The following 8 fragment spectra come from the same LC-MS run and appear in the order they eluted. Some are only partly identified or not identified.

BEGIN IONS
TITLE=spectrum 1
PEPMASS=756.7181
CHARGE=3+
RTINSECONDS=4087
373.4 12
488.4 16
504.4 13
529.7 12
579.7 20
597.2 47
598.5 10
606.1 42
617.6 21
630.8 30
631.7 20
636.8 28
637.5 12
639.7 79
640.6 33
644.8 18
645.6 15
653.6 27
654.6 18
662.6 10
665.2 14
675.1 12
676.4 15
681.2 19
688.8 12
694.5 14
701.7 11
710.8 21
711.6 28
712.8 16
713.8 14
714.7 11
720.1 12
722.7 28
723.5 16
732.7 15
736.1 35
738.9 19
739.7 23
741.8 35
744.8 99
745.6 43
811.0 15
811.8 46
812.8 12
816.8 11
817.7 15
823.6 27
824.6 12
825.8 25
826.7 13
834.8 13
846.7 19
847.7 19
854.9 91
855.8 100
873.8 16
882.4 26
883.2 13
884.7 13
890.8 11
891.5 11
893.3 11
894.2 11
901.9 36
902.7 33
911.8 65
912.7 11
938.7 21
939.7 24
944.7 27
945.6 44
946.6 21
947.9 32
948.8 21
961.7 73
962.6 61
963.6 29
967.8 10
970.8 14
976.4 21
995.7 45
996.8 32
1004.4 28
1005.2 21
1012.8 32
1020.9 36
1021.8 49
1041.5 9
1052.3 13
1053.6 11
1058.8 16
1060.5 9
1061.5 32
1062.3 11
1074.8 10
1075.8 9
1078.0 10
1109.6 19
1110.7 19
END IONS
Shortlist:
#1 DEKDFNPLSFTLDDKELIK selected as M+1 (0.90)
Calculated monoisotopic mass: 2266.1369 Da | Cleavages seen: 4 of 18 | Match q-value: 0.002 | Observed mass: 2267.132 Da (M+1 peak) | Residues the ladder does not order: D1-P7, L8-F10, T11-D13, D14-I18
Fragment ions:
597.2 b10(2+)
711.6 y12(2+)
745.6 y6
947.9 b16(2+) or y16(2+)
1061.5 b18(2+)

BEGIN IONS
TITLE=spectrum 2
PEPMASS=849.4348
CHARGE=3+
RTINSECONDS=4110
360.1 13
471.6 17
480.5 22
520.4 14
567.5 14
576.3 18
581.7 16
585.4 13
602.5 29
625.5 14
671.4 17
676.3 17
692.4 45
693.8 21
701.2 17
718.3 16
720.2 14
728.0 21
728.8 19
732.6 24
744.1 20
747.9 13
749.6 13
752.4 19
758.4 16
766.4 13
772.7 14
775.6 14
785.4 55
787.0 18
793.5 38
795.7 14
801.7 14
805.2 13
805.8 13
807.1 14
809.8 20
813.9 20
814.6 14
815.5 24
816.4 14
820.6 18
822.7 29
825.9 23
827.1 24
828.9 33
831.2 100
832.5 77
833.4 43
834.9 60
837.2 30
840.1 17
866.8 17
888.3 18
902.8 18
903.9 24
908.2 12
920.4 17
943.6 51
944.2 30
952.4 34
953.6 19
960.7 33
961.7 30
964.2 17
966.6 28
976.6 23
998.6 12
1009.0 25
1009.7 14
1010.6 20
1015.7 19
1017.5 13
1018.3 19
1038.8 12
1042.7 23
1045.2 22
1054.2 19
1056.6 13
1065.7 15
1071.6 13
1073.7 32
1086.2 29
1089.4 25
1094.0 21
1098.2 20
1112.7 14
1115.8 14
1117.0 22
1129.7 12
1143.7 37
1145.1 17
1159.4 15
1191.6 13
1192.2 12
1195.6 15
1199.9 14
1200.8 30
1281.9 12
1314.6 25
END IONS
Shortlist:
#1 LVDLALNDFNAQSAIQTENQVNK selected as M+1 (0.98)
Calculated monoisotopic mass: 2544.2820 Da | Cleavages seen: 8 of 22 | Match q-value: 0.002 | Observed mass: 2545.283 Da (M+1 peak) | Residues the ladder does not order: L1-A5, N7-N10, A11-A14, Q16-T17, N19-Q20, V21-K23
Fragment ions:
602.5 y5
625.5 b6
692.4 b13-18(2+)
793.5 b15(2+)
814.6 y7-18
908.2 b17(2+)
960.7 y8
1017.5 y18(2+)
1073.7 y9
1094.0 b20(2+)
1115.8 b10

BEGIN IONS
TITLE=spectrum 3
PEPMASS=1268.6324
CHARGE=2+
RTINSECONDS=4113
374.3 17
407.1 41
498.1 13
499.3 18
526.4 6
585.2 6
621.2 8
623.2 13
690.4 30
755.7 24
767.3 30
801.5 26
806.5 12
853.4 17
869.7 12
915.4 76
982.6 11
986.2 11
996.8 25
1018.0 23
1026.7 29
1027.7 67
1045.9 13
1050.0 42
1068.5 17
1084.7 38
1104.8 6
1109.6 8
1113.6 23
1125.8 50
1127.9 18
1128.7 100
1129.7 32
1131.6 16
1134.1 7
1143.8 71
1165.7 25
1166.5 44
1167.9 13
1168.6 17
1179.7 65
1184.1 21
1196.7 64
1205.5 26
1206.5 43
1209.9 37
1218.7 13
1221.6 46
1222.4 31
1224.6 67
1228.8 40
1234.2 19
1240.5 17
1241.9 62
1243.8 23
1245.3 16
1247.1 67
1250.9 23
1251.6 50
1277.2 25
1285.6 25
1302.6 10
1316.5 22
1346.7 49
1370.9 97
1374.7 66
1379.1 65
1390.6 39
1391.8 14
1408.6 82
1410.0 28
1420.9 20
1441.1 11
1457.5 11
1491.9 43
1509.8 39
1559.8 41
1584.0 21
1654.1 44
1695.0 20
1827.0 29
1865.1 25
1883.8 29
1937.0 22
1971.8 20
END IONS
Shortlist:
#1 GFALASYDQNVEITPEGNAVVN[+0.9840]VK (0.45)
#2 GFALASYDQNVEITPEGN[+0.9840]AVVNVK (0.40)
Same sequence; the site is what is uncertain.
Observed mass: 2535.250 Da
Fragment ions (best match):
801.5 y8
1027.7 y10
1128.7 y11
1129.7 y11+i
1166.5 b11
1240.5 y23(2+)
1241.9 y12
1370.9 y13
1408.6 b13
1509.8 b14
1584.0 y15
1695.0 y16-17
1827.0 y17

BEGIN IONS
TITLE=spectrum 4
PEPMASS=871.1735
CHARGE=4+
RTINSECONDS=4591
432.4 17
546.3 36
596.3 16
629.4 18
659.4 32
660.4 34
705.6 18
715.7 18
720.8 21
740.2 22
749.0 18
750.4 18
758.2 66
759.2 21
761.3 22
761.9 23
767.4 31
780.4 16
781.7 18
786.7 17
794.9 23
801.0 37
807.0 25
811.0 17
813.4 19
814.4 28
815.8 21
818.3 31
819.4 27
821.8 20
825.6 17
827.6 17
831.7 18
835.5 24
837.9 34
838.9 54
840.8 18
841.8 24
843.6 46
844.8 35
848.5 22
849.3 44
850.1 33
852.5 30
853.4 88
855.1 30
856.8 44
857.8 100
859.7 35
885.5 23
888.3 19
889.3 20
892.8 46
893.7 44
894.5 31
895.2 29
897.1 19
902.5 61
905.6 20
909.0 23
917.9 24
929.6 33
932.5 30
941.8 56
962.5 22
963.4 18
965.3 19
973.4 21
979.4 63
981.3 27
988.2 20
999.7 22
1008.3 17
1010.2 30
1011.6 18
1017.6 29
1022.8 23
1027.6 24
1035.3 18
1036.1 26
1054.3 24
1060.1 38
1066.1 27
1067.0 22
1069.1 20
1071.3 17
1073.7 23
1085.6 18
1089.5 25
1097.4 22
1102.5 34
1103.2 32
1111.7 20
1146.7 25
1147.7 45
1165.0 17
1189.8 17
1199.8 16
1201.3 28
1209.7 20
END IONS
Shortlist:
#1 EKDEITEHEIFMGDLPLM[+15.9949]TATGTFVINGAER selected as M+1 (0.90)
#2 EKDEITEHEIFM[+15.9949]GDLPLMTATGTFVINGAER selected as M+1 (0.10)
Same sequence; the site is what is uncertain.
Calculated monoisotopic mass: 3479.6589 Da | Cleavages seen: 11 of 30 | Observed mass: 3480.665 Da (M+1 peak) | Residues the ladder does not order: E1-G13, L15-L17, M18-T21, G22-T23, G28-A29
Fragment ions (best match):
432.4 y4
546.3 y5
659.4 y6
758.2 y7
759.2 y7+i
780.4 b13(2+)
837.9 b14(2+)
859.7 b23(3+)
905.6 y8
979.4 b26(3+)
999.7 b17(2+)
1060.1 b29(3+)
1103.2 b30(3+)
1209.7 b21(2+)

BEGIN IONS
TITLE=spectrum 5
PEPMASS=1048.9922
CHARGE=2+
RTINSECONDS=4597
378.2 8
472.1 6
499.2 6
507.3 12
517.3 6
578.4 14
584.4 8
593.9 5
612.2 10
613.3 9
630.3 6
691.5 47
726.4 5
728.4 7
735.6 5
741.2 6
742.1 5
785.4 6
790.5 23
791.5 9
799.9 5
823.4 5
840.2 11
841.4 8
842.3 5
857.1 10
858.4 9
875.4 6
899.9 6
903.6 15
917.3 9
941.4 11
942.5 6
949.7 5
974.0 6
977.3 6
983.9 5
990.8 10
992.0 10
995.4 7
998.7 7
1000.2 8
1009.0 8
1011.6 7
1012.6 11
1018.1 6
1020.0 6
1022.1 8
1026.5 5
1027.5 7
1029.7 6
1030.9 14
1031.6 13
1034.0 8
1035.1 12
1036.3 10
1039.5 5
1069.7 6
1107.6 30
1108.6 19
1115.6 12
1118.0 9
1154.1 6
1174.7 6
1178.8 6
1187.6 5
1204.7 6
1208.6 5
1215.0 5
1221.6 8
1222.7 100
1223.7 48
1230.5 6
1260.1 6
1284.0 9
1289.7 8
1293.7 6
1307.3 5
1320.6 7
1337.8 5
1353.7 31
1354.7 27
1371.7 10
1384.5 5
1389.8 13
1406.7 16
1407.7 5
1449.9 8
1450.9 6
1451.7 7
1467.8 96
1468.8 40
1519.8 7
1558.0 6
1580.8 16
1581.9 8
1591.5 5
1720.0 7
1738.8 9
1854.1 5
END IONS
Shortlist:
#1 NEDGTINMN[+0.9840]GFLVLAESSGK (0.98)
Calculated monoisotopic mass: 2095.9732 Da | Cleavages seen: 14 of 19 | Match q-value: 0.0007 | Observed mass: 2095.970 Da | Residues the ladder does not order: G4-T5, G10-F11, S17-K20
Fragment ions:
378.2 y4
499.2 b5-18
507.3 y5
517.3 b5
578.4 y6
612.2 b6-18
630.3 b6
691.5 y7
726.4 b7-18
790.5 y8
791.5 y8+i
858.4 b8-17
875.4 b8
903.6 y9
992.0 y19(2+)
1107.6 y11
1108.6 y11+i
1204.7 y12-18
1222.7 y12
1223.7 y12+i
1289.7 b12-18
1353.7 y13
1354.7 y13+i
1389.8 b13-17
1406.7 b13
1407.7 b13+i
1467.8 y14
1468.8 y14+i
1519.8 b14
1580.8 y15
1581.9 y15+i
1738.8 y17
1854.1 y18

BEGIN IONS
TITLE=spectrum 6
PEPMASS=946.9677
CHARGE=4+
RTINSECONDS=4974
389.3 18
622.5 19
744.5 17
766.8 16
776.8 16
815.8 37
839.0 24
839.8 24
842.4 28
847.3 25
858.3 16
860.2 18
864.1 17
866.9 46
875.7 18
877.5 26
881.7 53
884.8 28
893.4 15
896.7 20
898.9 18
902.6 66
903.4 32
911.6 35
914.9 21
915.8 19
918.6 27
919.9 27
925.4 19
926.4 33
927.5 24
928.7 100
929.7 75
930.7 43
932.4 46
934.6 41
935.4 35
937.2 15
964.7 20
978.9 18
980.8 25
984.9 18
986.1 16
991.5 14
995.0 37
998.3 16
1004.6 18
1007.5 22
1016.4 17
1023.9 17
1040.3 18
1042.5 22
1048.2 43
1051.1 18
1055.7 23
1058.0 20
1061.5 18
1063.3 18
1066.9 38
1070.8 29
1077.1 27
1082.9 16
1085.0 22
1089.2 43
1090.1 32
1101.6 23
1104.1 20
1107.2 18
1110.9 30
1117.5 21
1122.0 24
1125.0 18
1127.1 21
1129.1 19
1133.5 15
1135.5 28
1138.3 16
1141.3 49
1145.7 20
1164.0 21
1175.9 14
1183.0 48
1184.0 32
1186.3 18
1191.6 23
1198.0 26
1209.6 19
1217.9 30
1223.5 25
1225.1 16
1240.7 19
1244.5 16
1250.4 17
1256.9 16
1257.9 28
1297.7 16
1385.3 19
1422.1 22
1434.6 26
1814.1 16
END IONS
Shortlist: unidentified
Observed mass: 3783.842 Da

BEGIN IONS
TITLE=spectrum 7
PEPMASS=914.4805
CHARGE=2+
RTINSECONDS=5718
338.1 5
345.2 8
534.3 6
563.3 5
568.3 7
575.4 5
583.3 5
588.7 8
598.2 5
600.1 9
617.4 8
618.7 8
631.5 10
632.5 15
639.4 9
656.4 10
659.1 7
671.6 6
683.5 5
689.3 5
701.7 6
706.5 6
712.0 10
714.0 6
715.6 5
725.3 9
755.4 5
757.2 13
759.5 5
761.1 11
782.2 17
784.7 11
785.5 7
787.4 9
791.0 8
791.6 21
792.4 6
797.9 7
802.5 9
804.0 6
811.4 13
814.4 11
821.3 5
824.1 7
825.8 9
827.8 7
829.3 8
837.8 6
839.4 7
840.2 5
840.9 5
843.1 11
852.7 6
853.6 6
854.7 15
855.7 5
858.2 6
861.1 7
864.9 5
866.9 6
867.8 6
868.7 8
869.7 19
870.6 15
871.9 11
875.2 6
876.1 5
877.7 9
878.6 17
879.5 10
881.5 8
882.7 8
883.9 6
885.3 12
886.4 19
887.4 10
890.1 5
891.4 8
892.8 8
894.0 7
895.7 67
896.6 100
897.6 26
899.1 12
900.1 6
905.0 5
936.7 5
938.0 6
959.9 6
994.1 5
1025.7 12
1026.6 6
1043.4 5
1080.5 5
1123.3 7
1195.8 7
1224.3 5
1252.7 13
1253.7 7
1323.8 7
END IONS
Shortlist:
#1 FVIGSAGGIDVTATLDYK selected as M+1 (0.85)
Calculated monoisotopic mass: 1825.9462 Da | Cleavages seen: 6 of 17 | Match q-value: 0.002 | Observed mass: 1826.946 Da (M+1 peak) | Residues the ladder does not order: F1-S5, G8-I9, D10-V11, T12-A13, T14-K18
Fragment ions:
575.4 b6
632.5 b7
639.4 y5
671.6 b8-18
802.5 b9
811.4 y7
1025.7 y9
1026.6 y9+i
1195.8 y11
1252.7 y12
1253.7 y12+i
1323.8 y13

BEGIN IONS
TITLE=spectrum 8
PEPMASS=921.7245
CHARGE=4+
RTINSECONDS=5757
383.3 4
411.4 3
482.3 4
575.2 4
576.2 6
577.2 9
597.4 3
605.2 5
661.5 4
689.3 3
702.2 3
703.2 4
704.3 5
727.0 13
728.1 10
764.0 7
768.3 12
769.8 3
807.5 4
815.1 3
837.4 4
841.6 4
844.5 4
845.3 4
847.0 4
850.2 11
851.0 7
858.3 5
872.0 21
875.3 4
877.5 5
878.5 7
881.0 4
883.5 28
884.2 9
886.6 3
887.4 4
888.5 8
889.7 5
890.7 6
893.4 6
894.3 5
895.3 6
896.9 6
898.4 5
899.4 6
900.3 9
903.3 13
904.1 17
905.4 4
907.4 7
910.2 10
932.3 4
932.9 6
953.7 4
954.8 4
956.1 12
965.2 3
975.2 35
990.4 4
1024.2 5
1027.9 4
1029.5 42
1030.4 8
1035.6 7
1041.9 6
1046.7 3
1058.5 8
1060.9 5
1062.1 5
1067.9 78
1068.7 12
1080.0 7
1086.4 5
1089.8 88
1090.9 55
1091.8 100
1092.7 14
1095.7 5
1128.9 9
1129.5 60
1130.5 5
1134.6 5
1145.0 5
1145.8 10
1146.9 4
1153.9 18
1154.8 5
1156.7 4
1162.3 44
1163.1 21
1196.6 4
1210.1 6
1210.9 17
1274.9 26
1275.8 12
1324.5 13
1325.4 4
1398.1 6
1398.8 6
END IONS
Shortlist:
#1 VVVIADYGAFVEIQPGVEGLIHVSEM[+15.9949]SWSQHLR selected as M+2 (0.70)
#2 VVVIADYGAFVEIQ[+0.9840]PGVEGLIHVSEM[+15.9949]SWSQHLR selected as M+1 (0.20)
#3 VVVIADYGAFVEIQP[+15.9949]GVEGLIHVSEMSWSQHLR selected as M+2 (0.05)
Observed mass: 3682.869 Da (M+2 peak)
Fragment ions (best match):
411.4 b4
482.3 b5
597.4 b6
727.0 y19(3+)
850.2 y22(3+)
883.5 y23(3+)
888.5 b9
889.7 b9+i
956.1 y25(3+)
975.2 y26(3+)
1029.5 b20(2+) or y27(3+)
1035.6 b10
1067.9 y28(3+)
1089.8 y19(2+)
1134.6 b11
1153.9 y20(2+) or b22(2+)
1162.3 y31(3+)
1274.9 y22(2+)
1324.5 y23(2+)

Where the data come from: Cleaved with trypsin. Fragmented by CID. The fragment scans are low resolution (about ±0.5 m/z).